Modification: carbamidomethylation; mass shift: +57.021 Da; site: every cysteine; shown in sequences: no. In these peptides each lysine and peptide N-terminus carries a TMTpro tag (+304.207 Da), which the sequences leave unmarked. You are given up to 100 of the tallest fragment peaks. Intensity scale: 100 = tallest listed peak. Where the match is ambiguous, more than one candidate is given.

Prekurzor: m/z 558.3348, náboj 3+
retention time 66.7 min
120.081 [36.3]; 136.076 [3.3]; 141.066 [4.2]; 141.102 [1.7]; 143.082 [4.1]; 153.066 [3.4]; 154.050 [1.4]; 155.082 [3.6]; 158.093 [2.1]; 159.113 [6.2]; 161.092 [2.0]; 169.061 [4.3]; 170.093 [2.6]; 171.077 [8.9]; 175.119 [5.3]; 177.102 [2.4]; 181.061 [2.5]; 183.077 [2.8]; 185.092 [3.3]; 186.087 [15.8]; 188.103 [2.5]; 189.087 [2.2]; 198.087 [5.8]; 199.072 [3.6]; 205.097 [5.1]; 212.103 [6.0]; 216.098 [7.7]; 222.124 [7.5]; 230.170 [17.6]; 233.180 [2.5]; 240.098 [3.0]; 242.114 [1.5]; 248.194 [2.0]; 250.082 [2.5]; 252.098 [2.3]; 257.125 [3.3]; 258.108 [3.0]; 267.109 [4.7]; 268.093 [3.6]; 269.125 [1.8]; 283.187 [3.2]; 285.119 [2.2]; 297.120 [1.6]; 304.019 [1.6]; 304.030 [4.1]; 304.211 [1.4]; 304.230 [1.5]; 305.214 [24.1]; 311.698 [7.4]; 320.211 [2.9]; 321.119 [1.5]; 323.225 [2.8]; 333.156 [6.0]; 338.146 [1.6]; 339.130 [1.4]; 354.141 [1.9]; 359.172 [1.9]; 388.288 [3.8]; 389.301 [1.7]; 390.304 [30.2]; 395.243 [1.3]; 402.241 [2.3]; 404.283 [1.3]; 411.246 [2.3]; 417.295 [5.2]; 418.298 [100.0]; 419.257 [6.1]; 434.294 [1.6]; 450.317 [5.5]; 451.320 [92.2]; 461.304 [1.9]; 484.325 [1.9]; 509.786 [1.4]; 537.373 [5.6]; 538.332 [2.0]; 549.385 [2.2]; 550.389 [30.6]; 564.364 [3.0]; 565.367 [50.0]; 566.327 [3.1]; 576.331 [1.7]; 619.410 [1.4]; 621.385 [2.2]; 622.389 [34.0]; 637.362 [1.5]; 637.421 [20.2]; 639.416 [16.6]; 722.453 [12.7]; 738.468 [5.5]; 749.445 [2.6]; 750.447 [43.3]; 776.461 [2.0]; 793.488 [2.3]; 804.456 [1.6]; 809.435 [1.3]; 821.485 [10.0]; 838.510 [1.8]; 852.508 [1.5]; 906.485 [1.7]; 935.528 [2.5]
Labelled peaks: 451.320 -> y1 +K; 550.389 -> y2 +V; 637.421 -> y3 +S; 738.468 -> y4 +T; 852.508 -> y5 +N; 418.298 -> b1 +I; 565.367 -> b2 +F; 622.389 -> b3 +G; 750.447 -> b4 +Q; 821.485 -> b5 +A; 935.528 -> b6 +N; 434.294 -> y1-NH3; 619.410 -> y3-H2O; 804.456 -> b5-NH3; 390.304 -> a1; 537.373 -> a2; 722.453 -> a4; 793.488 -> a5; 158.093 -> int GQ-CO; 161.092 -> int TS-CO; 171.077 -> int TS-H2O; 177.102 -> int FG-CO; 186.087 -> int GQ; 188.103 -> int NT-CO; 189.087 -> int TS; 198.087 -> int NT-H2O; 205.097 -> int FG; 216.098 -> int NT; 257.125 -> int GQA; 333.156 -> int FGQ; 120.081 -> immonium F; 305.214 -> intact tag
Interpretation: IFGQANTSVK
Chance of being right: 0.99
Chemical formula: C63[13C]14H127N15[15N]4O21; Mass error: +1.2 ppm; Bonds covered: 9 of 9; Species: Rattus norvegicus

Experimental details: The sample under study is from Rattus norvegicus. Recorded for this sample: strain: Wistar (RjHan:WI), male; material: liver; fraction: 1. Digest: trypsin. MS instrument: Q Exactive HF | fragmentation: HCD.